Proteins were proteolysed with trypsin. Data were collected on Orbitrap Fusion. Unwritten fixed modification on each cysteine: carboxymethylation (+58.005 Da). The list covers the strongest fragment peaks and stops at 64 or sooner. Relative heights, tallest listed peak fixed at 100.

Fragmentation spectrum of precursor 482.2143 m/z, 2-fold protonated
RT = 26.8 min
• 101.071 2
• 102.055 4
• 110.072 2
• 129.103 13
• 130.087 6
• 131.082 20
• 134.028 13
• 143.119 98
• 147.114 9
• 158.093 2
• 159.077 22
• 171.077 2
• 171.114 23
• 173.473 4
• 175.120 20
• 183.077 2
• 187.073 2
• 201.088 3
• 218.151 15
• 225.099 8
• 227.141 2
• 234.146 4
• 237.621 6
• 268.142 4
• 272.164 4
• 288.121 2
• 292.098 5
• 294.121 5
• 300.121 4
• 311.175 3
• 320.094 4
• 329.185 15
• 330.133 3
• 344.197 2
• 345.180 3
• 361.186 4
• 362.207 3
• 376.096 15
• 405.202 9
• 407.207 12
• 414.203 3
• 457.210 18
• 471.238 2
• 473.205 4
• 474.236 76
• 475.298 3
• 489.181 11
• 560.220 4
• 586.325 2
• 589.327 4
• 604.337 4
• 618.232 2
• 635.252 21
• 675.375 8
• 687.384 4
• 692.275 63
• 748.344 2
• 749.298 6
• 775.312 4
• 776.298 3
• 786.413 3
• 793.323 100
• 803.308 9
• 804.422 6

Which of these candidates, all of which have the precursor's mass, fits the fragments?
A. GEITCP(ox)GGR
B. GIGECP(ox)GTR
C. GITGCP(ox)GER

Choose C, GITGCP(ox)GER.

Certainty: 90%
Fragment annotation: 175.120 y1+, 361.186 y3+, 474.236 y4+, 237.621 y4++, 635.252 y5+, 692.275 y6+, 793.323 y7+, 171.114 b2+, 272.164 b3+, 329.185 b4+, 158.093 y1-NH3+, 457.210 y4-NH3+, 618.232 y5-NH3+, 775.312 y7-H2O+, 776.298 y7-NH3+, 311.175 b4-H2O+, 143.119 a2+, 131.082 int. TG-CO, 159.077 int. TG, 171.077 int. P(ox)G, 187.073 int. GE, 300.121 int. P(ox)GE, 320.094 int. TGC, 102.055 imm E